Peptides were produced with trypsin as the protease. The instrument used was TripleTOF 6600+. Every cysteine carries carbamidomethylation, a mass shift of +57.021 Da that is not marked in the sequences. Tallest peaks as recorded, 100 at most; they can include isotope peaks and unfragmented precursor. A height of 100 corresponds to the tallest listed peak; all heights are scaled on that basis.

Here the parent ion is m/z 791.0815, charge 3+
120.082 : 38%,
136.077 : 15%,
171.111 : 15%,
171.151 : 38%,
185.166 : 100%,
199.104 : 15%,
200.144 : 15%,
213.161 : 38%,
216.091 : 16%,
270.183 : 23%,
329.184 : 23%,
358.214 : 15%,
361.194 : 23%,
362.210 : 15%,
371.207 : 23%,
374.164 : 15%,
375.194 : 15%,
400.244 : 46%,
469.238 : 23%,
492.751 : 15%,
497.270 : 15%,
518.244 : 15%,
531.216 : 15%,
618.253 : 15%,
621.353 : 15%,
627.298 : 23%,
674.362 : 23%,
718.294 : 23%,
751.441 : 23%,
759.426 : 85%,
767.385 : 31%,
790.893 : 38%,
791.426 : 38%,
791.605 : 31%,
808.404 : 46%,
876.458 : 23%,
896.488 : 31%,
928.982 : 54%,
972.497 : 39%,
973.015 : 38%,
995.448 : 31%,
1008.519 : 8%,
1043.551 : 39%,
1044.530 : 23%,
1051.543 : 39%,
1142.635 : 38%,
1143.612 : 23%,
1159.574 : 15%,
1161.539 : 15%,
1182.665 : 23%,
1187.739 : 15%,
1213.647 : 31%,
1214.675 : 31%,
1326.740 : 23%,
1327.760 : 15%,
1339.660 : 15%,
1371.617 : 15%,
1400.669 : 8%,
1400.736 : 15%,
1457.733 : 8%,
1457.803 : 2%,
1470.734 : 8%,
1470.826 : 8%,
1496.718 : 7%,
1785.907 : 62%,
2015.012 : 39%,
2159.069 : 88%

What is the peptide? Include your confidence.
VLGSASAGICEIAVFHPVDTISK
Confidence: 0.99

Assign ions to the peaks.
{"759.43": "y7", "896.49": "y8", "1043.55": "y9", "1142.64": "y10", "1213.65": "y11", "1326.74": "y12", "808.40": "y14 2+", "1785.91": "y16", "928.98": "y17 2+", "972.50": "y18 2+", "2015.01": "y19", "1051.54": "y20 2+", "2159.07": "y21", "213.16": "b2", "270.18": "b3", "371.21": "y7-H2O 2+", "497.27": "b6-H2O", "1457.73": "b15-H2O", "185.17": "a2", "329.18": "internal LGSA", "120.08": "F immonium"}